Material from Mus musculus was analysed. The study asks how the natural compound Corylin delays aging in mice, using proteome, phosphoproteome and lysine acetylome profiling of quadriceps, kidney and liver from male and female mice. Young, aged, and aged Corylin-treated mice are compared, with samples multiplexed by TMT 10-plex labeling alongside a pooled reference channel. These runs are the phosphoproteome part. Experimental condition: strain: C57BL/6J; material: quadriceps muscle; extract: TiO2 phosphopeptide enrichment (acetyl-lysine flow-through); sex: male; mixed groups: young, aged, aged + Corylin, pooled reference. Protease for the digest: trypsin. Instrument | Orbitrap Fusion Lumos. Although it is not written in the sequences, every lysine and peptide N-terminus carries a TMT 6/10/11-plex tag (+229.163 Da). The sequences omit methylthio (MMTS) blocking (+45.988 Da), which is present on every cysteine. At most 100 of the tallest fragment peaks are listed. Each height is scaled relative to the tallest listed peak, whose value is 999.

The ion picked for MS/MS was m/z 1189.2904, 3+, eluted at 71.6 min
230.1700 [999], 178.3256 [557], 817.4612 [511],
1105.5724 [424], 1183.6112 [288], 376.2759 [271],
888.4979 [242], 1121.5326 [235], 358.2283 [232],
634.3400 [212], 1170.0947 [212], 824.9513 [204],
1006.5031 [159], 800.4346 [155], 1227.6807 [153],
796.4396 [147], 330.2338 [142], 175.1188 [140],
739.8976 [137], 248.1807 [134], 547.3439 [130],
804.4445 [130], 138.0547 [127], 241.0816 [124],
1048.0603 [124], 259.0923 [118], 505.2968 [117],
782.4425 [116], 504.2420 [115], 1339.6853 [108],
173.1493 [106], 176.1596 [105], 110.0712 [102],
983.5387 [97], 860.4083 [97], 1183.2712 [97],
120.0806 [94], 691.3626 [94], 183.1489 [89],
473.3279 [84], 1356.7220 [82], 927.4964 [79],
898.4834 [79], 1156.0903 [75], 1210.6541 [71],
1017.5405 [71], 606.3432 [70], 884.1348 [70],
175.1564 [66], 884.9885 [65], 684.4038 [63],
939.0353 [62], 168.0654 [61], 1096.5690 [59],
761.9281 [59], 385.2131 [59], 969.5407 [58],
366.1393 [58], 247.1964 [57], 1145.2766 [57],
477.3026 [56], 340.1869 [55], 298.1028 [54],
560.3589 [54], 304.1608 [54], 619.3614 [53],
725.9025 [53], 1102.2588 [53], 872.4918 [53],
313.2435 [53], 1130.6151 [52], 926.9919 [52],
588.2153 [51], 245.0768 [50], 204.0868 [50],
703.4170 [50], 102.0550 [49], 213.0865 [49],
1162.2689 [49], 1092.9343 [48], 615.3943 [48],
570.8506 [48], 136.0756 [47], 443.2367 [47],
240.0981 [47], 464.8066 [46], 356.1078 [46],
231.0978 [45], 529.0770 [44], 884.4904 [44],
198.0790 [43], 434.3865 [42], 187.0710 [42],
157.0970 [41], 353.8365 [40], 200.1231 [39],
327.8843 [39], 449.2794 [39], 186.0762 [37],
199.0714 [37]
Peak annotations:
* 619.3614 = y3 +KEN
* 817.4612 = y5 +PT
* 888.4979 = y6 +A
* 1017.5405 = y7 +E
* 1130.6151 = y8 +L
* 1227.6807 = y9 +P
* 1356.7220 = y10 +E
* 358.2283 = b1 +Q
* 505.2968 = b2 +F
* 634.3400 = b3 +E
* 691.3626 = b4 +G
* 804.4445 = b5 +L
* 1006.5031 = b7 +SD
* 1121.5326 = b8 +D
* 739.8976 = b9^2 +K
* 796.4396 = b10^2 +L
* 824.9513 = b11^2 +G
* 898.4834 = b12^2 +F
* 926.9919 = b13^2 +G
* 983.5387 = b14^2 +L
* 1048.0603 = b15^2 +E
* 1105.5724 = b16^2 +D
* 1170.0947 = b17^2 +E
* 1339.6853 = b20^2 +PLE
* 245.0768 = y2-17
* 800.4346 = y5-17
* 1210.6541 = y9-17
* 1096.5690 = b16-18^2
* 330.2338 = a1
* 477.3026 = a2
* 606.3432 = a3
* 1183.6112 = precursor-17^3
* 187.0710 = internal-EG
* 340.1869 = internal-EPL
* 102.0550 = immonium E
* 120.0806 = immonium F
* 230.1700 = intact tag
* 927.4964 = b13^2+i
Likeliest peptide: QFEGLSDDKLGFGLEDEPLEAPTKEN
ID confidence: high, 99%
Mods: only the fixed ones; Chemical formula: C150[13C]12H252N33[15N]3O53; Theoretical neutral mass: 3564.8444 Da; Intensity explained: 56%; Bond coverage: 21 of 25; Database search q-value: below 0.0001; From protein: Erlin-2 (Erlin2, Q8BFZ9); Position in protein: 315-340; Species: Mus musculus; Observed mass: 3564.849 Da; Residues the ladder does not order: S6-D7, P22-T23, K24-N26